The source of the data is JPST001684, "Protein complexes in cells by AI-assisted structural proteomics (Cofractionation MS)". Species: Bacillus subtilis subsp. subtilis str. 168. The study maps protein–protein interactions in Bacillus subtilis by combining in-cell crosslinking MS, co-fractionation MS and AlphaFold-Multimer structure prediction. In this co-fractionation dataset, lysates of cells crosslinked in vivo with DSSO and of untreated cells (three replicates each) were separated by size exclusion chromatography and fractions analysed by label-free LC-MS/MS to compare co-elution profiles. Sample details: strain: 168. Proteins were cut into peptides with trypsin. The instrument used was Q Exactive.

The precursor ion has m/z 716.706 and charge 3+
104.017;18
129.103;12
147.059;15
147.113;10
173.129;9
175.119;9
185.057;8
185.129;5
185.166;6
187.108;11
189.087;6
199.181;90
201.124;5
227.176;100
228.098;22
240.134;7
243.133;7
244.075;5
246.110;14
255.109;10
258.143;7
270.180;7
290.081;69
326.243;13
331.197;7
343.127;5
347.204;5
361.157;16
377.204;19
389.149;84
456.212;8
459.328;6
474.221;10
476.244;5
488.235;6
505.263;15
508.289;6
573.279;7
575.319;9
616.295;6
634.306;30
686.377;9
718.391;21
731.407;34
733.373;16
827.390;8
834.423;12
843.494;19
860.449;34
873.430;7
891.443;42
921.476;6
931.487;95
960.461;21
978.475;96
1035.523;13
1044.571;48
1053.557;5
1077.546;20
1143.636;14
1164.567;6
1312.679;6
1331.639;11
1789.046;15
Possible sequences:
- ILVSSEGINGTVSGTVEQTEK	confident, 99%
Modified residues: none; Molecular formula: C90H154N24O36; Intensity explained: 48%; Bond coverage: 12 of 20; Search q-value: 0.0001; Protein: tRNA uridine(34) hydroxylase (trhO, O31457)
Matched peaks:
129.103,y1-18
147.113,y1
173.129,internal TV-28
187.108,internal VS
199.181,a2
201.124,internal TV
227.176,b2
228.098,internal SGT-18
246.110,internal SGT
258.143,y2-18
326.243,b3
377.204,y3
488.235,y4-17
505.263,y4
616.295,y5-18
634.306,y5
686.377,b7
733.373,y6
834.423,y7
873.430,y8-18
891.443,y8
960.461,y9-18
978.475,y9
1053.557,b11-18
1077.546,y10
1331.639,y13-18